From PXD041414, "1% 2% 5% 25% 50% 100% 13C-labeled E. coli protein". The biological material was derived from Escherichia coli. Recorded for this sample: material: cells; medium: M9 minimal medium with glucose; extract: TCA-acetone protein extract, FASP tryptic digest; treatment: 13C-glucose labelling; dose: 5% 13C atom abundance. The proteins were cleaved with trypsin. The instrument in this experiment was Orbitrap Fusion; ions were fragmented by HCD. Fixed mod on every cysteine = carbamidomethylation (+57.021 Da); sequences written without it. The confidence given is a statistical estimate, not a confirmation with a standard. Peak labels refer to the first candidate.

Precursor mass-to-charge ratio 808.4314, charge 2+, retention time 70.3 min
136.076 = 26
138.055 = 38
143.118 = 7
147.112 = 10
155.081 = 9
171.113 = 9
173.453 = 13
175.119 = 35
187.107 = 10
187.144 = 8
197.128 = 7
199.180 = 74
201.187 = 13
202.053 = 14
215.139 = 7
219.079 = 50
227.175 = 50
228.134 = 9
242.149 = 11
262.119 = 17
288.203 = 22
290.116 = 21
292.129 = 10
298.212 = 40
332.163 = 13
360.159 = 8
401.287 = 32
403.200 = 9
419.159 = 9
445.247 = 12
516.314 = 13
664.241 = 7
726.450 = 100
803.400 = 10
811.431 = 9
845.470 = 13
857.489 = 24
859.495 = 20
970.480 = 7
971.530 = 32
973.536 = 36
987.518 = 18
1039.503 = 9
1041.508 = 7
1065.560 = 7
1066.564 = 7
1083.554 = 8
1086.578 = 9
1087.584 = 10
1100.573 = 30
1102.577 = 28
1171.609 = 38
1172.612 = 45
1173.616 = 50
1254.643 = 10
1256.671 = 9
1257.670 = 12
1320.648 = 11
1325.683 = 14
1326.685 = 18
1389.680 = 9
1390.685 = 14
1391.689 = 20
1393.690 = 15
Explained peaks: y1 (175.12); a2 (199.18); int AM[Oxidation] (219.08); b2 (227.18); y2 (288.20); int AM[Oxidation]A (290.12); b3 (298.21); int IAM[Oxidation] (332.16); y3 (401.29); int IAM[Oxidation]A (403.20); int AM[Oxidation]AE (419.16); b4 (445.25); y4 (516.31); y6 (726.45); y7 (857.49); y8 (971.53); y9-17 (1083.55); y9 (1100.57); y10 (1171.61); y10 iso1 (1172.61); y10 iso2 (1173.62); y11-64 (1254.64); y12-64 (1325.68); y12-64 iso1 (1326.69); y12 (1389.68); y12 iso1 (1390.69); y12 iso2 (1391.69)
Peptide matches:
  LIAM[Oxidation]AENMPIDILR - high
Chemical formula: C70H122N18O21S2 | Matched intensity: 63% | Bonds covered: 11 of 13 | Protein match: ATP phosphoribosyltransferase (hisG, Q8X8T4) | Organism: Escherichia coli | Measured neutral mass: 1614.848 Da | Residues whose order the peaks leave open: P9-I10